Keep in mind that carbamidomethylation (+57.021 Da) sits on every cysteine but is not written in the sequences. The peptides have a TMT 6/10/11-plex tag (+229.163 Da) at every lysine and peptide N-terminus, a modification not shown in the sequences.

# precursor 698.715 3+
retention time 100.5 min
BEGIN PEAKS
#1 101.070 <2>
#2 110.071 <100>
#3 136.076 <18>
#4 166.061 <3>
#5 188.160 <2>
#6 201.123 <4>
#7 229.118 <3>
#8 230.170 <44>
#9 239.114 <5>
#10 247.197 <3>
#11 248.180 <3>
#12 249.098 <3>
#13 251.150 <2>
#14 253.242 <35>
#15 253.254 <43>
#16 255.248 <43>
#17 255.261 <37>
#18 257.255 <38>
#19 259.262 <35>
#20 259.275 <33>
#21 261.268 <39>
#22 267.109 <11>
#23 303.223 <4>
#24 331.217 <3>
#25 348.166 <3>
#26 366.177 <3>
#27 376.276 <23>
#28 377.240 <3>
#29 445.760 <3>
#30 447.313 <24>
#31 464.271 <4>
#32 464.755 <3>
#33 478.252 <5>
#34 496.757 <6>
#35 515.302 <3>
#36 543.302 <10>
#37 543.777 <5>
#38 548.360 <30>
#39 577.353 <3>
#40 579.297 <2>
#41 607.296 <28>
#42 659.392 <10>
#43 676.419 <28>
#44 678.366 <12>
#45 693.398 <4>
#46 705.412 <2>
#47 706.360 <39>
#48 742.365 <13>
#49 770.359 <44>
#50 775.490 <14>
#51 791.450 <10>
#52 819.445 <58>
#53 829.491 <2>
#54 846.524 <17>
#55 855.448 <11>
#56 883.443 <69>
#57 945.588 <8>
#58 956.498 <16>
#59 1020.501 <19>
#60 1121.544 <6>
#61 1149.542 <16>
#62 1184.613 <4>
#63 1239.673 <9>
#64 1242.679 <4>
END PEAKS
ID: TM[+15.9949]EYLHEVAVQTAK, probability 0.99
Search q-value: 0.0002
Fragment matches: 376.28 [y1]; 447.31 [y2]; 548.36 [y3]; 676.42 [y4]; 775.49 [y5]; 846.52 [y6]; 945.59 [y7]; 331.22 [b1]; 478.25 [b2]; 607.30 [b3]; 770.36 [b4]; 883.44 [b5]; 1020.50 [b6]; 1149.54 [b7]; 659.39 [y4-NH3]; 829.49 [y6-NH3]; 706.36 [b4-CH4SO]; 819.45 [b5-CH4SO]; 956.50 [b6-CH4SO]; 1184.61 [b8-CH4SO]; 303.22 [a1]; 579.30 [a3]; 742.37 [a4]; 855.45 [a5]; 1121.54 [a7]; 201.12 [int EV-CO]; 229.12 [int EV]; 239.11 [int HE-CO]; 249.10 [int HE-H2O]; 251.15 [int LH]; 267.11 [int HE]; 348.17 [int HEV-H2O]; 366.18 [int HEV]; 101.07 [Q immonium]; 110.07 [H immonium]; 136.08 [Y immonium]; 230.17 [cleaved tag]

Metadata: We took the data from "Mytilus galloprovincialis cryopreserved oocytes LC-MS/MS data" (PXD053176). Sample origin: Mytilus galloprovincialis. Recorded for this sample: material: oocytes; multiplexed conditions: seawater control, DMSO 1.5 M, ethylene glycol 1.5 M, each cryoprotectant with flash freezing or monitored slow freezing; fraction: 5. The protease used was trypsin. Source instrument: LTQ Orbitrap Elite.